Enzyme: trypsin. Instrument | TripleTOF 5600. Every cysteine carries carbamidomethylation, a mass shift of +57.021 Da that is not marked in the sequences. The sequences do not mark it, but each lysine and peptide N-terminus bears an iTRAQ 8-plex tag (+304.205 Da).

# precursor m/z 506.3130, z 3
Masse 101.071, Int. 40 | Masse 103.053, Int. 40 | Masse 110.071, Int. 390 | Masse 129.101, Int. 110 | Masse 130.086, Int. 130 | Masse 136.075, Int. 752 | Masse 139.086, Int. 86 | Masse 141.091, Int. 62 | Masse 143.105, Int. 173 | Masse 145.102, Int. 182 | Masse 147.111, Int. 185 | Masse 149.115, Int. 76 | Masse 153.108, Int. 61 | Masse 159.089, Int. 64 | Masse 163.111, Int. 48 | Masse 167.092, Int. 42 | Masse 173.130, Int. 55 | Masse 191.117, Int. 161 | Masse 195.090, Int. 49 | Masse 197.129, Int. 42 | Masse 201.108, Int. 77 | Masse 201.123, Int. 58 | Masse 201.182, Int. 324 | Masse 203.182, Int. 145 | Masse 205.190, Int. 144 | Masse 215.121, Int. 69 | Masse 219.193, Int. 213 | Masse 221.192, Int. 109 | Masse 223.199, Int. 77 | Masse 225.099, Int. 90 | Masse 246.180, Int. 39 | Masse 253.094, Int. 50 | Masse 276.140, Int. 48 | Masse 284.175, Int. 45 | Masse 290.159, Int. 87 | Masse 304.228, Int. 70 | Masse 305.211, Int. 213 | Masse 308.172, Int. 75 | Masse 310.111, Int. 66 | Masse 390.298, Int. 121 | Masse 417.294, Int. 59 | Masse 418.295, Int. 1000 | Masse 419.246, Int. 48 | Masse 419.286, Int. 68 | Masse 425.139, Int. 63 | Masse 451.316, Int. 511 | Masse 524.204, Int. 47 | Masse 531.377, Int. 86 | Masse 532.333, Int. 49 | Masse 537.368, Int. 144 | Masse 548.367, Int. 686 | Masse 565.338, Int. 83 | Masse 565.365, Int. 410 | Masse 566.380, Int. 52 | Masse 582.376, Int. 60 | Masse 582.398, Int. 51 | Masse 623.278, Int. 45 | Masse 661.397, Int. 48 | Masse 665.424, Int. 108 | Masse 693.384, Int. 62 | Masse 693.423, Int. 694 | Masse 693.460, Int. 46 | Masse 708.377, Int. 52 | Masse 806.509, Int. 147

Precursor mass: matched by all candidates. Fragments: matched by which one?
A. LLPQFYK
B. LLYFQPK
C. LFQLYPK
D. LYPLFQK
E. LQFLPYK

Which one? C, LFQLYPK. b and y ions with a match: 3 for A, 4 for B, 6 for C, 2 for D and 4 for E.

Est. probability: 98%
Assignments:
- 101.071: Imm-Q
- 136.075: Imm-Y
- 305.211: cleaved tag
- 390.298: a1
- 418.295: b1
- 451.316: y1
- 537.368: a2
- 548.367: y2
- 565.365: b2
- 665.424: a3
- 693.423: b3
- 806.509: b4